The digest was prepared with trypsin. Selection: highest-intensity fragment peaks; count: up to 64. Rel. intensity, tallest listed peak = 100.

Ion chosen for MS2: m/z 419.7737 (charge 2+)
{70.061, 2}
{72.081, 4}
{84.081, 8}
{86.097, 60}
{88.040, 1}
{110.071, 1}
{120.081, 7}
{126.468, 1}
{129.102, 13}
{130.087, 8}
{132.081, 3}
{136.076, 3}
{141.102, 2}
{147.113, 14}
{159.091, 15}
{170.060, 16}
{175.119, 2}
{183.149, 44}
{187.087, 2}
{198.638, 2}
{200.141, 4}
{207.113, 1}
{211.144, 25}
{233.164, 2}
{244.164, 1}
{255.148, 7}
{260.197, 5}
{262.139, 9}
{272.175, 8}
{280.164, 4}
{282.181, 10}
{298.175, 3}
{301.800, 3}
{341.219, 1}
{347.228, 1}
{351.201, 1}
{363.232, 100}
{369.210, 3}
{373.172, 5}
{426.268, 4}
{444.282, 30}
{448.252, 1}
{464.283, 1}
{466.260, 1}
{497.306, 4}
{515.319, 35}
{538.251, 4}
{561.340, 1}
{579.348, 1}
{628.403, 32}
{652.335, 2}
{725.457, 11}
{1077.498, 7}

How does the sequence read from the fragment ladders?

Taking the precursor at m/z 419.7737 with its charge of 2+, we get a neutral mass of 837.533 Da.

The y ions, taken from the C-terminus, build up from water plus a proton (19.018):
y1 147.113: +128.095 = K
y2 260.197: +113.084 = L/I
y3 347.228: +87.031 = S
y4 444.282: +97.054 = P
y5 515.319: +71.037 = A
y6 628.403: +113.084 = L/I
y7 725.457: +97.054 = P
Gap between the last y ion and the whole peptide (MH+): 113.08 = L/I

b fragments, read from the N-terminus, starting with one proton (1.007):
b2 211.144: +210.137 = possibly L/I + P
b? 579.348: +368.204 = a gap, left open
From the last b ion up to MH+ less water: 241.18 = possibly K + L/I

The match is the peptide LPLAPSLK. Its calculated mass is 837.532 Da. The ladders do not distinguish L from I.

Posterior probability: 99%
Peak annotations: {"immonium K-NH3": 84.081, "immonium L/I": 86.097, "y1-H2O": 129.102, "y1-NH3": 130.087, "y1": 147.113, "a2": 183.149, "b2": 211.144, "y2": 260.197, "PSL-H2O internal": 280.164, "PLA internal": 282.181, "PSL internal": 298.175, "y3": 347.228, "y7++": 363.232, "LAPS internal": 369.210, "y4-H2O": 426.268, "y4": 444.282, "y5-H2O": 497.306, "y5": 515.319, "b6-H2O": 561.340, "b6": 579.348, "y6": 628.403, "y7": 725.457}